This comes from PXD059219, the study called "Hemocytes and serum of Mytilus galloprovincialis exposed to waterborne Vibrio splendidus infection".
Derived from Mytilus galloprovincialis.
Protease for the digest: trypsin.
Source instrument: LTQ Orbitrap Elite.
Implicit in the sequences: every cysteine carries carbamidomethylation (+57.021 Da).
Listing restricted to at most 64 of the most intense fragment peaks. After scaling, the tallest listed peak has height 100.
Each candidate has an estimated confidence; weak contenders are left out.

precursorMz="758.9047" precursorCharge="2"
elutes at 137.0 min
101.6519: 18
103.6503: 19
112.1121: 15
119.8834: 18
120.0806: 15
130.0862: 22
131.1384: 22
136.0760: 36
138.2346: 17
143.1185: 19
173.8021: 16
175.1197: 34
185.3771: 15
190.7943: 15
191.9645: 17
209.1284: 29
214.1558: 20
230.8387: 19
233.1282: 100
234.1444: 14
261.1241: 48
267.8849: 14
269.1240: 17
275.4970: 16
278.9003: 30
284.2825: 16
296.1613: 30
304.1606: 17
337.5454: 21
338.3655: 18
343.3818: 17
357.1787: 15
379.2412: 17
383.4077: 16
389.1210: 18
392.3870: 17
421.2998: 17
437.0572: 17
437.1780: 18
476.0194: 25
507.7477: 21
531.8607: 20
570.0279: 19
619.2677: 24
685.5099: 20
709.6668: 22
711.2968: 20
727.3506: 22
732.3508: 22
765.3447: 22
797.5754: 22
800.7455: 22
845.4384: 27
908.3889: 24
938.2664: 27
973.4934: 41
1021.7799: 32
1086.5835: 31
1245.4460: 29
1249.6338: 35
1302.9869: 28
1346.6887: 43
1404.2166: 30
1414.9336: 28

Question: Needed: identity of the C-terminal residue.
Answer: The residue is arginine (R).

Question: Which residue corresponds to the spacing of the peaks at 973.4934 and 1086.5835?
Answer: The peaks are 113.0901 apart, matching leucine or isoleucine (L/I) with residue mass 113.0841.

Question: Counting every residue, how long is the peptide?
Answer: The peptide has 13 residues.

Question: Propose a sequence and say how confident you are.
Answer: VAPYLQLIEGEER - 99%

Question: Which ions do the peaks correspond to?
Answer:
* 136.0760 = Y immonium
* 143.1185 = a2
* 175.1197 = y1
* 304.1606 = y2
* 619.2677 = y5
* 732.3508 = y6
* 845.4384 = y7
* 973.4934 = y8
* 1086.5835 = y9
* 1249.6338 = y10
* 1346.6887 = y11

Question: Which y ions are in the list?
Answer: y1, y2, y5, y6, y7, y8, y9, y10 and y11.

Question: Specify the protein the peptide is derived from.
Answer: Uncharacterized protein (MGAL_10B032993, A0A8B6FF49), residues 71 to 83; the same sequence is also encoded elsewhere (other genes: 1).